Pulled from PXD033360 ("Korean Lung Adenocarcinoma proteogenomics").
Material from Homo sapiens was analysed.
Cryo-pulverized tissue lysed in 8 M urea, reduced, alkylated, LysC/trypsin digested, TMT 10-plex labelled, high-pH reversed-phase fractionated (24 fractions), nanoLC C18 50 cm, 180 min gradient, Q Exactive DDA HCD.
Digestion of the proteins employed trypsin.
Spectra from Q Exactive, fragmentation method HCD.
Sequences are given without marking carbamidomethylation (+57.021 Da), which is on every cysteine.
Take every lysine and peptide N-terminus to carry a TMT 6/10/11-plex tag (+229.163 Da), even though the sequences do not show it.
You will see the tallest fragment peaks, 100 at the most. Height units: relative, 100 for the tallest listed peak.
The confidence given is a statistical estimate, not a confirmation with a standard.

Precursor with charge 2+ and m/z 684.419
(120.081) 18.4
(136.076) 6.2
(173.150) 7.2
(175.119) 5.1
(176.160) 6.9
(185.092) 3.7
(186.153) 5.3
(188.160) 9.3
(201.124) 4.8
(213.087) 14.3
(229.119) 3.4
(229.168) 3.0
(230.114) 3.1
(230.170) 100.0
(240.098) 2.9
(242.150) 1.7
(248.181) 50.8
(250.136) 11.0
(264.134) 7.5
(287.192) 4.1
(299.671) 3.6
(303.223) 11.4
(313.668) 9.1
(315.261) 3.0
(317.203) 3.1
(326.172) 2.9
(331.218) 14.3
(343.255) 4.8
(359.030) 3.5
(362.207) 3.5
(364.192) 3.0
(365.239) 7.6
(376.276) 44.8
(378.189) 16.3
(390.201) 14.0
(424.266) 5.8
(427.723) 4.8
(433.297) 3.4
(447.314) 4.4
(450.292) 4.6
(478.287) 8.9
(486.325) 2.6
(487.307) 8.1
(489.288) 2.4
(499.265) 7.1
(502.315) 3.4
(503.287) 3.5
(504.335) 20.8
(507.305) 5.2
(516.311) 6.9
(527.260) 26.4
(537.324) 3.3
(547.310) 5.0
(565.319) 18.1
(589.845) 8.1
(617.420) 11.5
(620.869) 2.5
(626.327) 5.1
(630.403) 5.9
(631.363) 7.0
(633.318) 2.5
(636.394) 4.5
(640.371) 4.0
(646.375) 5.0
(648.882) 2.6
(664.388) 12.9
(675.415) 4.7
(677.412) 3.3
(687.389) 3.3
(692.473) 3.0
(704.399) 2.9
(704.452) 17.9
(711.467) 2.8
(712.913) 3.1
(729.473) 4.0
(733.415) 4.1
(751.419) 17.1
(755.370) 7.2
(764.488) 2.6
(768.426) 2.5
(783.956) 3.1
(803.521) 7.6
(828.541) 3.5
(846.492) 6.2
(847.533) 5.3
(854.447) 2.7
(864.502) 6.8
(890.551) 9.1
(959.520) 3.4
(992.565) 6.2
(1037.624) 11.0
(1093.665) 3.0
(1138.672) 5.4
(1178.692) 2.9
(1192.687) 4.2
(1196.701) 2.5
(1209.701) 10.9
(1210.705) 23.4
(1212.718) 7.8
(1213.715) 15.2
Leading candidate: TFSVSLQK (very high)
Mods: only the fixed ones; Chemical formula: C57[13C]8H108N12[15N]2O17; Theoretical neutral mass: 1366.8226 Da; Matched intensity: 45%; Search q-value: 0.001; Order not shown by the fragments: none
What each peak is:
120.081  imm(F)
230.170  tag ion
303.223  a1+
331.218  b1+
376.276  y1+
450.292  a2+
478.287  b2+
486.325  y2-H2O+
487.307  y2-NH3+
504.335  y2+
537.324  a3+
547.310  b3-H2O+
565.319  b3+
617.420  y3+
636.394  a4+
646.375  b4-H2O+
664.388  b4+
675.415  p-H2O++
704.452  y4+
733.415  b5-H2O+
751.419  b5+
803.521  y5+
846.492  b6-H2O+
864.502  b6+
890.551  y6+
992.565  b7+
1037.624  y7+